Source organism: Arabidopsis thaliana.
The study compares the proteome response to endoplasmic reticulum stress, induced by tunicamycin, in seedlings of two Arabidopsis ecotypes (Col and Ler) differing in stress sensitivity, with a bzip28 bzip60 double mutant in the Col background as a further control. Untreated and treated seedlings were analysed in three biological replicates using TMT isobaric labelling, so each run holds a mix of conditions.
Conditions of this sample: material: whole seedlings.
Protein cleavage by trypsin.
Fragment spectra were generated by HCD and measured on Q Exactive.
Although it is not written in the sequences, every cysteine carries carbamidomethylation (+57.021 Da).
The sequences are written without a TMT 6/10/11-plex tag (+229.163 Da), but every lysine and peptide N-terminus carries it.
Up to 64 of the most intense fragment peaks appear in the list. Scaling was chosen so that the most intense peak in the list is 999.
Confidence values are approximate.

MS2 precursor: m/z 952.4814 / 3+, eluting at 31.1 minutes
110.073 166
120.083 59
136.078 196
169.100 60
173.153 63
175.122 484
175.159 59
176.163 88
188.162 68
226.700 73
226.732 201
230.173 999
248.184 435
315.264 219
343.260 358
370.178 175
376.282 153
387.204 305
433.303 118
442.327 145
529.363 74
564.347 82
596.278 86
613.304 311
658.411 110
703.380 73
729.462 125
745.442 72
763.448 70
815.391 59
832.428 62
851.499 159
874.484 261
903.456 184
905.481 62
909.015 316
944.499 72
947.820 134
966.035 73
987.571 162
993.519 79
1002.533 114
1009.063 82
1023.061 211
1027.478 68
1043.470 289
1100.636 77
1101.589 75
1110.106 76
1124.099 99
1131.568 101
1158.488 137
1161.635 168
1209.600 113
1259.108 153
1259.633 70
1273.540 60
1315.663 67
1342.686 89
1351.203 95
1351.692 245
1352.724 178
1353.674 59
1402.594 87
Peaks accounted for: y(1) +K at 376.282, y(2) +G at 433.303, y(3) +M at 564.347, y(5) +AQ at 763.448, y(7) +TE at 993.519, y(9) +PA at 1161.635, b(4) at 703.380, b(5) +E at 832.428, b(6) +A at 903.456, b(7) +V at 1002.533, b(8) +E at 1131.568, y(6)-H2O at 874.484, b(5)-NH3 at 815.391, Y immonium at 136.078, intact tag at 230.173
Match: MLNDEAVEYEDGVPATEAQMGK
Reliability: confident, 98%
PTMs: only the fixed ones; Explained intensity: 28%; Backbone bonds with an ion: 11 of 21; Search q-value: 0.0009; Precursor neutral mass: 2854.422 Da; Order taken from the database: M1-D4, Y9-V13, P14-A15, T16-E17, A18-Q19